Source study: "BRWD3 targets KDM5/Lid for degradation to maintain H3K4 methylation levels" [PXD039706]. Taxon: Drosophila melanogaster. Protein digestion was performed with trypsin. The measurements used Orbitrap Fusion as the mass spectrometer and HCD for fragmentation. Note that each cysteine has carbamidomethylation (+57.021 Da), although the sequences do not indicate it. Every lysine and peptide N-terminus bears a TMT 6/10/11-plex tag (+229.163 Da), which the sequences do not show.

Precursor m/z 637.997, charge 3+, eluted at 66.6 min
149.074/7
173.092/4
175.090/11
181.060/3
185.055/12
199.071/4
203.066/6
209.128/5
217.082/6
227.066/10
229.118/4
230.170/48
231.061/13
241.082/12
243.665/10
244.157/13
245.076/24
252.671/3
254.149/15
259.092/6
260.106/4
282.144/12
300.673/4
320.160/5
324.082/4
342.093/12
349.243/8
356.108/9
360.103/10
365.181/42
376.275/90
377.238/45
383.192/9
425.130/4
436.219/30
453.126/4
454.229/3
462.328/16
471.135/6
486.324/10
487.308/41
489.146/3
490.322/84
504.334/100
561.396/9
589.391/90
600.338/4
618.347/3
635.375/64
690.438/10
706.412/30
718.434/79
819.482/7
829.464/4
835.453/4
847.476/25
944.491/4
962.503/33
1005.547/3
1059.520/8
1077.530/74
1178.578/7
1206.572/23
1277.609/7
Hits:
1) FIVEEDDEAMQK (prob. 99%)
Modified residues: only the fixed ones; Chemical formula: C78[13C]8H136N16[15N]2O28S; Calculated monoisotopic mass: 1910.9701 Da; Matched intensity: 83%; Backbone bonds with an ion: 11 of 11; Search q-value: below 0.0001; Species: Drosophila melanogaster; Neutral mass: 1910.969 Da; Order taken from the database: none
What each peak is:
mz,ion
203.066,int. DD-CO
217.082,int. ED-CO
227.066,int. ED-H2O
229.118,int. VE
230.170,whole tag
231.061,int. DD
241.082,int. EE-H2O
244.157,y2-NH3^2
245.076,int. ED
252.671,y2^2
259.092,int. EE
260.106,int. MQ
342.093,int. EDD-H2O
349.243,a1
360.103,int. EDD
376.275,y1
377.238,b1
462.328,a2
486.324,y2-H2O
487.308,y2-NH3
489.146,int. EEDD
490.322,b2
504.334,y2
561.396,a3
589.391,b3
618.347,y3-NH3
635.375,y3
690.438,a4
706.412,y4
718.434,b4
819.482,a5
829.464,b5-H2O
835.453,y5
847.476,b5
944.491,b6-H2O
962.503,b6
1059.520,b7-H2O
1077.530,b7
1178.578,a8
1206.572,b8
1277.609,b9